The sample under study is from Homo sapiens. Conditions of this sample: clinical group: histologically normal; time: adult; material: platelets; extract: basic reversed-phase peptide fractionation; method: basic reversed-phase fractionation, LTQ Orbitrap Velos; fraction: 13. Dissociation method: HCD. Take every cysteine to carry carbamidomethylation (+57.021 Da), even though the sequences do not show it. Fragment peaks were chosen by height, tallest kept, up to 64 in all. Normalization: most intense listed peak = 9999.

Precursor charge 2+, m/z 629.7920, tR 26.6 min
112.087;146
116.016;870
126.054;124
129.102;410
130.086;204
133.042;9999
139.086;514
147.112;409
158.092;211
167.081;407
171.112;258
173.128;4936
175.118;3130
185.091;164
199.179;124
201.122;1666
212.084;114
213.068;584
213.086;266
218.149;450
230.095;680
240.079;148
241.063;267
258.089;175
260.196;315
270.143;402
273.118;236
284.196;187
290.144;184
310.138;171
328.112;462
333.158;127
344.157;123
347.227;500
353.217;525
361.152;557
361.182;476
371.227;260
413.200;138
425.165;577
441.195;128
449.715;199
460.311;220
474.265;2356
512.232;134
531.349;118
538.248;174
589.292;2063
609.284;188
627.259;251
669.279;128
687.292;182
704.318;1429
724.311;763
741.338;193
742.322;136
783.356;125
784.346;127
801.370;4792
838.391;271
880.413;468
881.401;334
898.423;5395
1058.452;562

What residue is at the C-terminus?
R (arginine).

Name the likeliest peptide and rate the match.
1) SLCPPDDLADR 0.99

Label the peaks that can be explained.
112.087: Imm-R-NH3, 133.042: Imm-C(cam), 158.092: y1-NH3, 173.128: a2, 175.118: y1, 185.091: internal PD-CO, 201.122: b2, 213.086: internal PD, 230.095: internal CP-CO, 258.089: internal CP, 273.118: y2-NH3, 290.144: y2, 310.138: internal PPD, 328.112: internal PDD, 333.158: a3, 344.157: y3-NH3, 361.152: b3, 361.182: y3, 425.165: internal PPDD, 441.195: internal PDDL, 449.715: y8^2, 474.265: y4, 512.232: internal PDDLA, 538.248: internal PPDDL, 589.292: y5, 609.284: internal PPDDLA, 627.259: internal PDDLAD, 687.292: y6-NH3, 704.318: y6, 783.356: y7-H2O, 784.346: y7-NH3, 801.370: y7, 880.413: y8-H2O, 881.401: y8-NH3, 898.423: y8, 1058.452: y9

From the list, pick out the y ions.
y1, y2, y3, y4, y5, y6, y7, y8 and y9.